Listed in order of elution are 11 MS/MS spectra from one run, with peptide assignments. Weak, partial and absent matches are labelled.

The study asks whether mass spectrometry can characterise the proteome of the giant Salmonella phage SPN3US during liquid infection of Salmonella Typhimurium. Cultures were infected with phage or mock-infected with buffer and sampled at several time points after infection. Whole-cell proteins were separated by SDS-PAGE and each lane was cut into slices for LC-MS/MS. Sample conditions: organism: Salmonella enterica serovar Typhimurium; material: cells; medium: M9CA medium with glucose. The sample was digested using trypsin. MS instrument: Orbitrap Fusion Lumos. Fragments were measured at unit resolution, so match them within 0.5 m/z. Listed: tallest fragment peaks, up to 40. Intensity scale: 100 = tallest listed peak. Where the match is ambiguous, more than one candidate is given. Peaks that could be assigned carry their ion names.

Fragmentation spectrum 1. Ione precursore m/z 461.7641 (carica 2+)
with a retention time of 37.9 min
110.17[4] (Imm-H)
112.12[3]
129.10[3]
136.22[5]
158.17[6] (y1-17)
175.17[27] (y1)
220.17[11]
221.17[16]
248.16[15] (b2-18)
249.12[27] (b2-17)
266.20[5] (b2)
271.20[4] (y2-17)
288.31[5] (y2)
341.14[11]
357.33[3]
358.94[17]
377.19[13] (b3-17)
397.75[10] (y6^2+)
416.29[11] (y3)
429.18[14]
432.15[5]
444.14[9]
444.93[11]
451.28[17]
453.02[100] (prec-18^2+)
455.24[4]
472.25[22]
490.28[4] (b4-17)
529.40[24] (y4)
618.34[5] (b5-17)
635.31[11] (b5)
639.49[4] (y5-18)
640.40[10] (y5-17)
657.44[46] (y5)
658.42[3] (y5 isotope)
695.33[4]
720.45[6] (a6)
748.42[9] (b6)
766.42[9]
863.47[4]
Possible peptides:
* QHQLQLR 0.99

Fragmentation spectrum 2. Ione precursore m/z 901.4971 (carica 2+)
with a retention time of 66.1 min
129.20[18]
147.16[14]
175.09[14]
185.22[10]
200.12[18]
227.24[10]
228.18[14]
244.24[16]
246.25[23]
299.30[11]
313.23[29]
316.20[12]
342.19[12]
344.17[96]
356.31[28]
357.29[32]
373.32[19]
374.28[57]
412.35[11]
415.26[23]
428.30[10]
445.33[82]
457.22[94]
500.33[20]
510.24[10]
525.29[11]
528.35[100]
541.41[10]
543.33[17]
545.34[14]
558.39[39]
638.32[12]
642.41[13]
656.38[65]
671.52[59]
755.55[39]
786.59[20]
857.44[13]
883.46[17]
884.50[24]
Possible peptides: unassigned

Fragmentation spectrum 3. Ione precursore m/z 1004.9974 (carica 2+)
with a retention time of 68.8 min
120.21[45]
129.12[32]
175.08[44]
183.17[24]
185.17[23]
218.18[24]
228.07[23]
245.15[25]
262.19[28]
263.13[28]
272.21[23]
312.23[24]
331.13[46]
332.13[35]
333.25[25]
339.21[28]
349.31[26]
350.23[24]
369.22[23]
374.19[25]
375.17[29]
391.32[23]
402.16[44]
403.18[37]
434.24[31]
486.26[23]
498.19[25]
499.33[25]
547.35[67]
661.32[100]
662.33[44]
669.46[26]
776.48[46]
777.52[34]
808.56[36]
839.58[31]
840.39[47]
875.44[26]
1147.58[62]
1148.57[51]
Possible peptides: no peptide assigned

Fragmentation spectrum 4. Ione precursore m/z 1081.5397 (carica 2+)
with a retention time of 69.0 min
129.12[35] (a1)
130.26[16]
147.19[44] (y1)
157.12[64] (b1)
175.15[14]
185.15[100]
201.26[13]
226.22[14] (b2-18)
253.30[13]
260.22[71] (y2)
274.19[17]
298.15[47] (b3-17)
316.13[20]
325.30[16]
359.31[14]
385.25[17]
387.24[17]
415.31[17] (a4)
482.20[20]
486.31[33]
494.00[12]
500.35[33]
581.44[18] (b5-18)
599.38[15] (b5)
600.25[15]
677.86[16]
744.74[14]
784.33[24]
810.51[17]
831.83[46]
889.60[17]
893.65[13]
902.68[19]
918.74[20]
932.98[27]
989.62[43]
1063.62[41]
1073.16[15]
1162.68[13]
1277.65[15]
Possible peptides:
* (ac)-NSAQRTAFMAGSGGLEPANIK 0.30
* something unlisted 0.70

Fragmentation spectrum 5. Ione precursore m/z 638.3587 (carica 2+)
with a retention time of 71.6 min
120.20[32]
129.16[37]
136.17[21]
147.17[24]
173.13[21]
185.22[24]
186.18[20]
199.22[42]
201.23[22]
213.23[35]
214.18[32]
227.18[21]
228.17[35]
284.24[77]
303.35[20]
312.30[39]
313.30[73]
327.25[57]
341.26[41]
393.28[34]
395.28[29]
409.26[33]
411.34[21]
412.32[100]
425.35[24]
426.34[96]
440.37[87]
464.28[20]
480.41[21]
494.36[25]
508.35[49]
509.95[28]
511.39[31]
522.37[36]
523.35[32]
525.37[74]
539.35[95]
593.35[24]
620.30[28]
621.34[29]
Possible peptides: no peptide assigned

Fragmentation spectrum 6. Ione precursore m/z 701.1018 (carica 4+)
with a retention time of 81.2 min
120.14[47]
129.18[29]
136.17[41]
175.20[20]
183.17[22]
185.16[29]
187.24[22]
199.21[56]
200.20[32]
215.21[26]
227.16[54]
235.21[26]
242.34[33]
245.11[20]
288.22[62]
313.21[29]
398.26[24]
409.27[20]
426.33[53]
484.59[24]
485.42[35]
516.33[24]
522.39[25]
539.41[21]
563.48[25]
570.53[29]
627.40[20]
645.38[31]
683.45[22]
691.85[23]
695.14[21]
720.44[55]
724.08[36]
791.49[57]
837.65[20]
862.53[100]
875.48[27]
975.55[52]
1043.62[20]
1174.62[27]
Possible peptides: not identified

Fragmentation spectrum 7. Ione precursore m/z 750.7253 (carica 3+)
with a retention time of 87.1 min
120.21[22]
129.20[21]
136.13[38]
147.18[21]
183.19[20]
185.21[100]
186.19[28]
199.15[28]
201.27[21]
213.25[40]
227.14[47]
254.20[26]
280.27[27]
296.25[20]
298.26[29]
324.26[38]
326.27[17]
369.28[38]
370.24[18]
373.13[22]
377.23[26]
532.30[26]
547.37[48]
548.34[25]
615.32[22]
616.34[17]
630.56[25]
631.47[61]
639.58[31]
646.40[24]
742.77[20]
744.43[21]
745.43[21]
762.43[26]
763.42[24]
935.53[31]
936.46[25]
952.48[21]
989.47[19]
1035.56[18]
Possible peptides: not identified

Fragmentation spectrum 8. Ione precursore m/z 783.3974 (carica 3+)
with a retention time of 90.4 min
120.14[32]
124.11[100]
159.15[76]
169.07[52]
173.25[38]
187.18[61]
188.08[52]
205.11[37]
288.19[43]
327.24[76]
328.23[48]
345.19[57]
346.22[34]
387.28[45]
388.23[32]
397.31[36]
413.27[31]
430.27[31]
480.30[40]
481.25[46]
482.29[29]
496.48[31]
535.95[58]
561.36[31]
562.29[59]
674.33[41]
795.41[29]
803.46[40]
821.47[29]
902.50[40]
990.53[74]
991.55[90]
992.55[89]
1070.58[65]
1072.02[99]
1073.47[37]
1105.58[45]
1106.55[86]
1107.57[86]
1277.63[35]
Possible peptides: none found

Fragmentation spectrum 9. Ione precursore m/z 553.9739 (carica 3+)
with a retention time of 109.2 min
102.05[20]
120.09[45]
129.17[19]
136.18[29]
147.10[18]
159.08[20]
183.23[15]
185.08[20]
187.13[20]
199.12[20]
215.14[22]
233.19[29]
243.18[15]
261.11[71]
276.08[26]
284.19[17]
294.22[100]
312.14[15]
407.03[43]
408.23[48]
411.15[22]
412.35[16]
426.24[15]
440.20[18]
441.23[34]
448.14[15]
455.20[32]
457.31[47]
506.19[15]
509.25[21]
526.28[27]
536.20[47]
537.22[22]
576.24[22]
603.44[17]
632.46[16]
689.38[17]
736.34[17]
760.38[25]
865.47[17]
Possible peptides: no peptide assigned

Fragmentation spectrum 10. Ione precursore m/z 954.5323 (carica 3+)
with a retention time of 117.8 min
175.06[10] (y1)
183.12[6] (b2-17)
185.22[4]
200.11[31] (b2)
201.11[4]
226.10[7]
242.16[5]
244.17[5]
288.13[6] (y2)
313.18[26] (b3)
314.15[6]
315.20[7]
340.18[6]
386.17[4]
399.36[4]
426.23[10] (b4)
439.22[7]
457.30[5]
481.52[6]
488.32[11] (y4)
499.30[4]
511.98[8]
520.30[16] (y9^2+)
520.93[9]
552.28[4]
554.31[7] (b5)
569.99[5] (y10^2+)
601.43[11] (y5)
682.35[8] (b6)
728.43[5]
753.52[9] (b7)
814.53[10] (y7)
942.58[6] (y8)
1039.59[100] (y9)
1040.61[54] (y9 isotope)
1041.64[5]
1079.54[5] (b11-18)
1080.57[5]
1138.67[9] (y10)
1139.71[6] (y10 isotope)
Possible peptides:
* AQILQQAGTSVLAQANQVPQNVLSLLR with an M+1 precursor 0.90

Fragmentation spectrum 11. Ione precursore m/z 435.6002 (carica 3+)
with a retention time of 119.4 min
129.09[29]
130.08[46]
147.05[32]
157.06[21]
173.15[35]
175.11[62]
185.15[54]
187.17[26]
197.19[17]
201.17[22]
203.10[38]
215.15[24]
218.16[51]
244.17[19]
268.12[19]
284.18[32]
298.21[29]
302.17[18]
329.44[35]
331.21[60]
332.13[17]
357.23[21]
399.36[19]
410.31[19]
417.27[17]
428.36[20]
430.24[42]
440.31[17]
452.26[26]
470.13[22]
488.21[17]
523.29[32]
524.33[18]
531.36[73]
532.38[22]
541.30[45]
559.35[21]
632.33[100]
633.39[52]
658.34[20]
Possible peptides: unknown